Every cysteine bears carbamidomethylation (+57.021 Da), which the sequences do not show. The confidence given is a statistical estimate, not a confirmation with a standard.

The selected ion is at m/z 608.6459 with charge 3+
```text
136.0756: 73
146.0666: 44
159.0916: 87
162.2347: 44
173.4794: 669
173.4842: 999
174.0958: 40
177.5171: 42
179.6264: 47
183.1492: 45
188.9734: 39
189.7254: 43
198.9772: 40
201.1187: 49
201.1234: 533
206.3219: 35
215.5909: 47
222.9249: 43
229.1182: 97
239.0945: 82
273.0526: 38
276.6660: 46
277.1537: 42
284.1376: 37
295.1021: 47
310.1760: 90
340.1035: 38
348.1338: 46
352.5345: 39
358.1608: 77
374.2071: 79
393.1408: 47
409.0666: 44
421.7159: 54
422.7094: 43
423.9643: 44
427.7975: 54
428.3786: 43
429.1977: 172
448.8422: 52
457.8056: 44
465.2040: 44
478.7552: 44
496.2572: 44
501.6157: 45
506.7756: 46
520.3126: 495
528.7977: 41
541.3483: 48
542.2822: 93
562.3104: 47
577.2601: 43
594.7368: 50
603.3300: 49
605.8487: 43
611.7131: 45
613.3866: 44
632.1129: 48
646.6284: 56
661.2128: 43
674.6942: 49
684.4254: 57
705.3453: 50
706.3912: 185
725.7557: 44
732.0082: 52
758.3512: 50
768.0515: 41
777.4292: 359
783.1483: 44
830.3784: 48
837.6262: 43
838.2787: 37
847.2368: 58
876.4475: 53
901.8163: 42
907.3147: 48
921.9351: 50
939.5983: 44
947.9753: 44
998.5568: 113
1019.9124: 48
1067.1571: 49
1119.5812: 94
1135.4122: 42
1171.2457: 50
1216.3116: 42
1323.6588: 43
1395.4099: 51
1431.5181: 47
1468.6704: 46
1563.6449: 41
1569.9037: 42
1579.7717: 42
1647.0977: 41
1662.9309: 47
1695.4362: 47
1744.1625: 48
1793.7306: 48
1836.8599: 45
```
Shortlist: {"DLEALYDNIAWPLYK": 0.99}
Elemental formula: C87H126N18O25
Theoretical neutral mass: 1822.9142 Da
Precursor mass error: +0.9 ppm
Share of listed intensity explained: 31%
Species: Chlamydomonas reinhardtii
Order not shown by the fragments: D1-L2, D7-I9, P12-L13, Y14-K15
Annotation: 310.18 -> y2; 520.31 -> y4; 706.39 -> y5; 777.43 -> y6; 1119.58 -> y9; 229.12 -> b2; 358.16 -> b3; 429.20 -> b4; 542.28 -> b5; 705.35 -> b6; 201.12 -> a2; 374.21 -> int. PLY; 393.14 -> int. YDN; 136.08 -> immonium Y; 159.09 -> immonium W

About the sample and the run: Source organism: Chlamydomonas reinhardtii. Experimental condition: material: soluble secretome of mating gametes; extract: SDS-PAGE gel slice, tryptic digest. Proteolysis was carried out with trypsin. Acquired on Orbitrap Fusion with HCD.